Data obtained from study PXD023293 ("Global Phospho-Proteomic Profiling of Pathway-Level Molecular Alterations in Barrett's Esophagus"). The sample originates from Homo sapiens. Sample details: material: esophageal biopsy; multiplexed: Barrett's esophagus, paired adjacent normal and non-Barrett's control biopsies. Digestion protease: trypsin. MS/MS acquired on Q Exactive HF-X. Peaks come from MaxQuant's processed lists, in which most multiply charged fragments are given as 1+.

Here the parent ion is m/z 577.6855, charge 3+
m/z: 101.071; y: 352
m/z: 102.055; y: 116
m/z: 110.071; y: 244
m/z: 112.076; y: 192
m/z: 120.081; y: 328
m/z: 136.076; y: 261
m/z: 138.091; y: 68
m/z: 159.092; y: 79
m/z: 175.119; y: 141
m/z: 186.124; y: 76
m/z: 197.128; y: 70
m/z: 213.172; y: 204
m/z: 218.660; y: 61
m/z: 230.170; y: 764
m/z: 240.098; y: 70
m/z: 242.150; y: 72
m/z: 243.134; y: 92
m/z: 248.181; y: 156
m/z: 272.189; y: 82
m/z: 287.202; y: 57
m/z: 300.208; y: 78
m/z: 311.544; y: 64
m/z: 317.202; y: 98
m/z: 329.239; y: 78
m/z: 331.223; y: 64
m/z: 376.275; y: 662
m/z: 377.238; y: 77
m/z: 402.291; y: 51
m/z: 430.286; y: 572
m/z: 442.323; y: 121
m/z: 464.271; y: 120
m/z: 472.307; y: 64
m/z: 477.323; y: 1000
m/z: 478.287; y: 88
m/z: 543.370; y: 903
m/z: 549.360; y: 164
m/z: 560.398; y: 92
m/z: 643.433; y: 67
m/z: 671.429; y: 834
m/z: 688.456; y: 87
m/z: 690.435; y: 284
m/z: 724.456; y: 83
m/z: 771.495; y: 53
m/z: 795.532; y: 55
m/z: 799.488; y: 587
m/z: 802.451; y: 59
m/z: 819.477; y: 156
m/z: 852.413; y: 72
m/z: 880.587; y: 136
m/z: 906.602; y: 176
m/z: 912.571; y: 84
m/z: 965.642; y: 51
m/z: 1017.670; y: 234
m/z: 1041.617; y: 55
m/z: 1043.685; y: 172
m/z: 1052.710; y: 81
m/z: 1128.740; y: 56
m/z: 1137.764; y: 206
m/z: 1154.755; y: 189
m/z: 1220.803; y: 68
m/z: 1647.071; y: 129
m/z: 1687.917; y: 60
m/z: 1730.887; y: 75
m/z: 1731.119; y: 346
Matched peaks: 376.28 y1 | 477.32 y2 | 690.44 y4 | 819.48 y5 | 317.20 b1 | 430.29 b2 | 543.37 b3 | 671.43 b4 | 799.49 b5 | 912.57 b6 | 1041.62 b7 | 802.45 y5-NH3 | 402.29 a2 | 643.43 a4 | 771.50 a5 | 242.15 internal LQ | 243.13 internal LE | 101.07 Q immonium | 102.06 E immonium | 230.17 tag ion
Likeliest peptide: (tmt)-SLLQQLENVTK(tmt)
Confidence: 99%
Monoisotopic mass: 1730.0344 Da | Organism: Homo sapiens | Residues whose order the peaks leave open: N8-V9